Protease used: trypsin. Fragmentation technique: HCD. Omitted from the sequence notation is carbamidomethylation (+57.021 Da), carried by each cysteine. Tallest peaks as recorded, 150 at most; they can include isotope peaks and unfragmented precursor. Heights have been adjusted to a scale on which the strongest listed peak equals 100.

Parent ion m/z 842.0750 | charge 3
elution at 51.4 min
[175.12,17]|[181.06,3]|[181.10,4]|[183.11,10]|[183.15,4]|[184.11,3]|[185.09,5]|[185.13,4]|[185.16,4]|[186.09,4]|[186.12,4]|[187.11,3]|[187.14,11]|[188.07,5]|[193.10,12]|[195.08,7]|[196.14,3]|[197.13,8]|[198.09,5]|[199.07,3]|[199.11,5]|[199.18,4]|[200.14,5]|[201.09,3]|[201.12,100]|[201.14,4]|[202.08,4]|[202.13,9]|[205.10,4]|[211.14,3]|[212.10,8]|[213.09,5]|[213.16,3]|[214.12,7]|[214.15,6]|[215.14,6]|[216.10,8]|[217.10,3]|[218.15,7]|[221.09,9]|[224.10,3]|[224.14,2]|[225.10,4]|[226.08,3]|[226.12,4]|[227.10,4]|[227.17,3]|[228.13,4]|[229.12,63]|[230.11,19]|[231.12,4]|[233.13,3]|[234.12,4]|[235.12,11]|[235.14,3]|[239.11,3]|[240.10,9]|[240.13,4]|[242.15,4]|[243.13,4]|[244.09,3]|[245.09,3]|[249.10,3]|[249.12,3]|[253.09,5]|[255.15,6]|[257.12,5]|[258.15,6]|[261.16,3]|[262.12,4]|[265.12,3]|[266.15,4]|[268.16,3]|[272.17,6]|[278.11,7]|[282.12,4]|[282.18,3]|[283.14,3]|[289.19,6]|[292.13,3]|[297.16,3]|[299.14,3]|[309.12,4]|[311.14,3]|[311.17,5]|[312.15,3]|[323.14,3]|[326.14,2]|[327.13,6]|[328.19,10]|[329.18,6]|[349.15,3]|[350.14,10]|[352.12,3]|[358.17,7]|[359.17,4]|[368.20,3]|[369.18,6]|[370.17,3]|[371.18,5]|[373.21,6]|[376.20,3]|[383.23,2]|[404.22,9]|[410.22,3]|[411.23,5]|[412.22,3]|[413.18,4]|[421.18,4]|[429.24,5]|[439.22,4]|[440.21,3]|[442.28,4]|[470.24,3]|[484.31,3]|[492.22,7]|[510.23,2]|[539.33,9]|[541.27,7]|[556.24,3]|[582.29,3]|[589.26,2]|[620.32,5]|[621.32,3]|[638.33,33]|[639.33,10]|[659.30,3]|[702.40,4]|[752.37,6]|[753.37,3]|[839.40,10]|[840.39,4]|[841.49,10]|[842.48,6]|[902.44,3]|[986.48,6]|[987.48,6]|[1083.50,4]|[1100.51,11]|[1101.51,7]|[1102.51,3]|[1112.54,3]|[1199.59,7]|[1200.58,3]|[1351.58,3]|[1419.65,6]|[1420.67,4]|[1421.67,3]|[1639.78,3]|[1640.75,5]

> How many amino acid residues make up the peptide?
The peptide is 23 residues long.

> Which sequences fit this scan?
#1 DLVTQQSLGYGYVNFSNPHDAAK (confidence 0.99)

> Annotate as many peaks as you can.
218.15 [y2 +AK], 289.19 [y3 +A], 404.22 [y4 +D], 541.27 [y5 +H], 638.33 [y6 +P], 752.37 [y7 +N], 839.40 [y8 +S], 986.48 [y9 +F], 1100.51 [y10 +N], 1199.59 [y11 +V], 1419.65 [y13 +GY], 1639.78 [y15 +GY], 229.12 [b2 +DL], 328.19 [b3 +V], 429.24 [b4 +T], 200.14 [y2-H2O], 620.32 [y6-H2O], 1083.50 [y10-NH3], 411.23 [b4-H2O], 201.12 [a2], 240.13 [SLG-H2O internal], 258.15 [SLG internal], 278.11 [GYG internal], 299.14 [SNP internal], 311.17 [VTQ-H2O internal], 329.18 [VTQ internal], 349.15 [NFS internal], 350.14 [PHD internal], 358.17 [TQQ internal], 421.18 [PHDA internal], 492.22 [PHDAA internal], 202.13 [a2 isotope], 621.32 [y6-H2O isotope], 639.33 [y6 isotope], 753.37 [y7 isotope], 987.48 [y9 isotope], 1101.51 [y10 isotope], 1102.51 [y10 2nd isotope]